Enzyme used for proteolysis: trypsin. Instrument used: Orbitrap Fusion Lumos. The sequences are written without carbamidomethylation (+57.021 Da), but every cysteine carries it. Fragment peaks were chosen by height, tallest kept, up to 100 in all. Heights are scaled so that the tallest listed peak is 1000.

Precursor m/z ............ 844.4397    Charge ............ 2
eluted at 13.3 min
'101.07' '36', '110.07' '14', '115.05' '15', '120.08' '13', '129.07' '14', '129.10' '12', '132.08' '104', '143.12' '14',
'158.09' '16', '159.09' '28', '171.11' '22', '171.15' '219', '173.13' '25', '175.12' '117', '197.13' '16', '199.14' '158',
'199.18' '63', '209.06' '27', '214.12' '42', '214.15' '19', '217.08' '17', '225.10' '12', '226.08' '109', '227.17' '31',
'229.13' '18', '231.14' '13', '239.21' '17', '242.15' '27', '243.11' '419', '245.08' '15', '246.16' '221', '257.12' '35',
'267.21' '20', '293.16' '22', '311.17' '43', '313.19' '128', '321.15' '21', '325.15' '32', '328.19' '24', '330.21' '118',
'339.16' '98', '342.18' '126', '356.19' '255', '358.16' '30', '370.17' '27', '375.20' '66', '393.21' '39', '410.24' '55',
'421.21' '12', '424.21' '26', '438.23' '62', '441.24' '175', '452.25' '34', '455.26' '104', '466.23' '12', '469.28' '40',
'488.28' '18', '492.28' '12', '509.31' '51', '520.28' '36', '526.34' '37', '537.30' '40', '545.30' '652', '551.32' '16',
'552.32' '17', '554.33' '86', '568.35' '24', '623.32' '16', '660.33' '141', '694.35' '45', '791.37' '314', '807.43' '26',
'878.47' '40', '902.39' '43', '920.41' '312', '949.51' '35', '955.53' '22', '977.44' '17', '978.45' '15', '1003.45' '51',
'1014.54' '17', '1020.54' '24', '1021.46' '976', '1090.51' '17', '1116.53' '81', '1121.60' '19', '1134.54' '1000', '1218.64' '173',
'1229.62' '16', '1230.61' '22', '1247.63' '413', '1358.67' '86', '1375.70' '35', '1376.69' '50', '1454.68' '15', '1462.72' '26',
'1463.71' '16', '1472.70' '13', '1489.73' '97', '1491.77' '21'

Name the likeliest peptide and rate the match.
VVNQLLTEMDGLEAR
Probability correct: 99%

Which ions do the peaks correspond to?
y_1 175.12, y_2 246.16, y_3 375.20, y_4 488.28, y_5 545.30, y_6 660.33, y_7 791.37, y_8 920.41, y_9 1021.46, y_10 1134.54, y_11 1247.63, y_13 1489.73, b_2 199.14, b_3 313.19, b_4 441.24, b_5 554.33, y_1-NH3 158.09, y_2-NH3 229.13, y_8-H2O 902.39, y_9-H2O 1003.45, y_10-H2O 1116.53, y_11-H2O 1229.62, y_11-NH3 1230.61, y_12-NH3 1358.67, y_13-NH3 1472.70, b_4-NH3 424.21, b_5-NH3 537.30, a_2 171.15, a_5 526.34, GL-CO internal 143.12, GL internal 171.11, LL-CO internal 199.18, VN internal 214.12, QL-CO internal 214.15, LL internal 227.17, QL internal 242.15, NQ internal 243.11, VNQ internal 342.18, NQL internal 356.19, VNQL internal 455.26, NQLL internal 469.28, Q immonium 101.07

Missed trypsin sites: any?
There are none.

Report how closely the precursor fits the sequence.
Referenced to the computed m/z of 844.4378, the error is +2.2 ppm.

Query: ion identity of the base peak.
m/z 1134.54 is assigned as y_10, that is, the last 10 residues (LTEMDGLEAR), charge 1+.

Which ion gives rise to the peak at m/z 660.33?
The ion observed at m/z 660.33 is y_6. It represents the last 6 residues (DGLEAR), charge 1+.